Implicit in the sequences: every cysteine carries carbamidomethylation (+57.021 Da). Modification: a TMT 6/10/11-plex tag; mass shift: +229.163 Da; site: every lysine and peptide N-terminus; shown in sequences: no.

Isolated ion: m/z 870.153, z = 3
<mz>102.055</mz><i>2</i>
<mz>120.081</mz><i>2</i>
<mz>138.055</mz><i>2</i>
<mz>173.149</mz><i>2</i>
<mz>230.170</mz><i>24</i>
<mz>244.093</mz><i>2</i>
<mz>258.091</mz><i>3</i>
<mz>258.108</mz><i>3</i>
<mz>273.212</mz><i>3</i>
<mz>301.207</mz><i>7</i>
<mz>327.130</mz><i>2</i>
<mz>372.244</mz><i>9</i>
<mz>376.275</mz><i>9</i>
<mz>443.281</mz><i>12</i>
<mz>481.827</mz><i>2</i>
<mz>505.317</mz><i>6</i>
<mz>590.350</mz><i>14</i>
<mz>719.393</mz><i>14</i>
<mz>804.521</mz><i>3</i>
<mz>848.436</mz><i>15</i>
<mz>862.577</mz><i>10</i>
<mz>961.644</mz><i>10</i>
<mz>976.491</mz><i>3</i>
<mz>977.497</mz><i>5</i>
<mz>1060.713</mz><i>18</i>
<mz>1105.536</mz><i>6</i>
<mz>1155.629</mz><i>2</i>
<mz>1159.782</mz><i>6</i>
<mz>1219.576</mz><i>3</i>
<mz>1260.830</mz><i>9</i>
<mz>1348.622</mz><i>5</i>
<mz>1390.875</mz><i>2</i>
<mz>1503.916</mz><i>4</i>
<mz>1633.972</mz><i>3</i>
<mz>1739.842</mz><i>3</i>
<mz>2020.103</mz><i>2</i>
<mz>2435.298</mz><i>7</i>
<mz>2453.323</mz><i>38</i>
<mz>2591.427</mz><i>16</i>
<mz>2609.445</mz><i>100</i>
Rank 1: AAAFEEQENETVVVKEK [99%]
Formula: C107[13C]12H193N24[15N]3O37 | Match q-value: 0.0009 | From protein: Talin-1 (TLN1, Q9Y490) | Organism: Homo sapiens | Precursor neutral mass: 2607.437 Da | Order taken from the database: none
Fragment assignments: imm E 102.055, imm F 120.081, intact tag 230.170, internal EN 244.093, internal EQ 258.108, a1 273.212, b1 301.207, b2 372.244, y1 376.275, b3 443.281, y2 505.317, b4 590.350, b5 719.393, b6 848.436, y3 862.577, y4 961.644, b7 976.491, y5 1060.713, b8 1105.536, y6 1159.782, b9 1219.576, y7 1260.830, b10 1348.622, y9 1503.916

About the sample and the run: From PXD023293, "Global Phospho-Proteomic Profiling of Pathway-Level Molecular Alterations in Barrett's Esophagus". Source species: Homo sapiens. Recorded for this sample: material: esophageal biopsy; multiplexed: Barrett's esophagus, paired adjacent normal and non-Barrett's control biopsies. For digestion, trypsin was used. Acquisition instrument: Q Exactive HF-X. These are deconvoluted peaks, so an ion of higher charge, the precursor included, can appear at its 1+ m/z.